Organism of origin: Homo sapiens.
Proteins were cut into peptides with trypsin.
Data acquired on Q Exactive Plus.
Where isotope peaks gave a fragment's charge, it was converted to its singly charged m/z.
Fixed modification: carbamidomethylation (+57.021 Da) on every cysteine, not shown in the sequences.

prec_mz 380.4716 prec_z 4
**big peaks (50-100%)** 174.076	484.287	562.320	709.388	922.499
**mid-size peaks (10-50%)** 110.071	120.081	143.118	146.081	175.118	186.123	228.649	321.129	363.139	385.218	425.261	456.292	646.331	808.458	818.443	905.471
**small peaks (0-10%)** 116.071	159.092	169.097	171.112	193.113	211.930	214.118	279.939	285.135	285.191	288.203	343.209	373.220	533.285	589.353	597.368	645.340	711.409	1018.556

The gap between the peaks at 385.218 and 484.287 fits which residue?
That is a gap of 99.069, so it matches valine (V) (residue mass 99.068).

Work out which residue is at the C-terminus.
Arginine (R)

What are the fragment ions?
b4: 484.287
y5: 709.388
y7: 922.499
y4: 562.320
b3: 385.218
y3: 425.261
NV-CO internal: 186.123
y7-NH3: 905.471
a4: 456.292
y6: 808.458
Imm-H: 110.071
y1: 175.118
Imm-F: 120.081
NV internal: 214.118
y2: 288.203
b5: 597.368
y8-NH3: 1018.556
b6: 711.409
b3++: 193.113
FH internal: 285.135

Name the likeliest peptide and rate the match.
#1 IRDVINVFHHLR - 99%

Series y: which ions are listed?
y1, y2, y3, y4, y5, y6 and y7.